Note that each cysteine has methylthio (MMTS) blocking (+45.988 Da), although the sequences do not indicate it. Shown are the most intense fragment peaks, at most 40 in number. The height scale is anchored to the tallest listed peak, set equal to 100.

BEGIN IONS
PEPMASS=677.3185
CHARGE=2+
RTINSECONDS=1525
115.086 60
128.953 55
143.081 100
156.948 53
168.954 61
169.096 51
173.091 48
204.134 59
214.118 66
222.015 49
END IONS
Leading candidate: AAAEDTAKDNYGK
P(correct): 90%
Elemental formula: C56H88N16O23; Calculated mass: 1352.6208 Da; Mass error: +1.2 ppm; Bonds covered: 3 of 12; From protein: Aspartate--tRNA ligase, cytoplasmic (DPS1, P04802); Protein positions: 65-77; Species: Saccharomyces cerevisiae; Neutral mass: 1352.622 Da
Marked peaks:
  115.086 a2
  143.081 b2
  173.091 internal TA
  204.134 y2
  214.118 b3

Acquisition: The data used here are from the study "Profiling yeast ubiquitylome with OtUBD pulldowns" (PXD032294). The sample comes from Saccharomyces cerevisiae. Conditions of this sample: material: whole cell lysate, affinity pulldown eluate; medium: YPD; time: mid-exponential phase. Cleaved with trypsin. Mass spectrometer used: Q Exactive.